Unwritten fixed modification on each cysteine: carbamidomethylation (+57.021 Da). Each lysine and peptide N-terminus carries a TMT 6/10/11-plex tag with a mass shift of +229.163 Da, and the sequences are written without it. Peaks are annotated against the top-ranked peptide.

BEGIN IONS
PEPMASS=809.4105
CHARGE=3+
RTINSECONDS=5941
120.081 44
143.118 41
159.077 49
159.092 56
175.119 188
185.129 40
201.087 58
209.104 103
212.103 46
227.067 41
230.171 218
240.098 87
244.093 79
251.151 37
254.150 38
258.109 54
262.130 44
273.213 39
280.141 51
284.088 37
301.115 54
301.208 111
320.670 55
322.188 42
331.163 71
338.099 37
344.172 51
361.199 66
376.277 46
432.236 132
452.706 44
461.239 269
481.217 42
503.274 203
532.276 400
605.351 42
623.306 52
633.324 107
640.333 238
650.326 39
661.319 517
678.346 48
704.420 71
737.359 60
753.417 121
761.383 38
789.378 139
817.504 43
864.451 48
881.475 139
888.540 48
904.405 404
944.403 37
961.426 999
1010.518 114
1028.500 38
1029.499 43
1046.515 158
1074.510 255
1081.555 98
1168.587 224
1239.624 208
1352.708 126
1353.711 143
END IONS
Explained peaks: y1 +R at 175.119, y2 +W at 361.199, y3 +A at 432.236, y4 +A at 503.274, y5 +H at 640.333, y5++ at 320.670, y6 +L at 753.417, y7 +Q at 881.475, y8 +E at 1010.518, y9 +A at 1081.555, y10 +S at 1168.587, y11 +A at 1239.624, y12 +L at 1352.708, b1 +A at 301.208, b2 +C at 461.239, b3 +A at 532.276, b4 +E at 661.319, b5 +Q at 789.378, b6 +D at 904.405, b7 +G at 961.426, b8 +I at 1074.510, y2-NH3 at 344.172, y5-NH3 at 623.306, y7-NH3 at 864.451, b7-NH3 at 944.403, a1 at 273.213, a4 at 633.324, a5 at 761.383, a8 at 1046.515, internal AS at 159.077, internal LA at 185.129, internal AE at 201.087, internal HA at 209.104, internal EQ-H2O at 240.098, internal QD at 244.093, internal LH at 251.151, internal EQ at 258.109, internal HAA at 280.141, internal QDG at 301.115, internal LHA at 322.188, imm. W at 159.092, intact tag at 230.171, y12 isotope at 1353.711
Top candidate: ACAEQDGILASAEQLHAAWR (confident)
Theoretical neutral mass: 2425.2011 Da | Precursor mass error: +3.5 ppm | Intensity explained: 87% | Bonds covered: 19 of 19 | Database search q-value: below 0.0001 | Species: Mus musculus | Neutral mass: 2425.210 Da

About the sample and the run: The sample under study is from Mus musculus. Experimental condition: material: spinal cord, Triton X-100 insoluble fraction; extract: 0.5% Triton X-100 insoluble fraction. The enzyme used for digestion was trypsin. Data acquired on Orbitrap Fusion Lumos.